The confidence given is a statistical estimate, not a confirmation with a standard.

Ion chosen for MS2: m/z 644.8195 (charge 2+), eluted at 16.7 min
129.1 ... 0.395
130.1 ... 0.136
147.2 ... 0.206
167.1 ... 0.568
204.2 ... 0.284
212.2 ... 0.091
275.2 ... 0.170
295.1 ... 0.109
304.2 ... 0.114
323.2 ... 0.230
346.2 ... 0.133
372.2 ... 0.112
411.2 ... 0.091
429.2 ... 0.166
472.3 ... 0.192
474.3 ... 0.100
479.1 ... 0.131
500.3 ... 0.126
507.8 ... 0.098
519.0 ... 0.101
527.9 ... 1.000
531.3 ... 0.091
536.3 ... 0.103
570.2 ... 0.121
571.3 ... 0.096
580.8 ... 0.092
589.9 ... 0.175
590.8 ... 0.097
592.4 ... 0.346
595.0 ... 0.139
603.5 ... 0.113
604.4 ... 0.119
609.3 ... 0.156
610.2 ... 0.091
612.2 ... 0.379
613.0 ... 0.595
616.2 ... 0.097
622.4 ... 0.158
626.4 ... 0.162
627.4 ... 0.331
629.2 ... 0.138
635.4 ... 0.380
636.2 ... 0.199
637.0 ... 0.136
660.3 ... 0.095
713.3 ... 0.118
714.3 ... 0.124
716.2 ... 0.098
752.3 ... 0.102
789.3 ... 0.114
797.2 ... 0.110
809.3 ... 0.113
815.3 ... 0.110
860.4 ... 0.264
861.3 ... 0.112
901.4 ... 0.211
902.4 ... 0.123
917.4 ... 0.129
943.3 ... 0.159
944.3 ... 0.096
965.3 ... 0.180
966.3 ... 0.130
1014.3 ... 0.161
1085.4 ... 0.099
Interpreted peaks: y(10) 2+ 527.9, y(1)-H2O 129.1, parent-H2O 2+ 635.4, y(2) 204.2, y(9) 860.4, y(1) 147.2, a(4) or b(8) 2+ 472.3, y(3) 275.2, b(3) 429.2, b(9) 1014.3, b(8) 943.3, y(11) 2+ 609.3, b(5) 629.2, y(4) 346.2, b(4) 500.3, y(8) 789.3, y(9) M+1 861.3, b(7) 815.3, y(5) 474.3, b(10) 1085.4, b(6) 716.2, b(8) M+1 944.3, y(7) 660.3, b(3)-H2O 411.2
Likeliest peptide: AYH[Carbamidomethyl]AESVQAAGK
Match confidence: medium, 75%
Lower-ranked matches: none
Measured neutral mass: 1287.624 Da

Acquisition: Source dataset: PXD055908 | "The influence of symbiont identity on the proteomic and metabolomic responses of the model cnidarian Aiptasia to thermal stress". Taxonomy: Exaiptasia diaphana. The sample: material: host tissue fraction (symbionts removed). Proteolysis was carried out with trypsin. These are HCD spectra acquired on Orbitrap Fusion Lumos. Fragment m/z values are accurate only to about 0.5.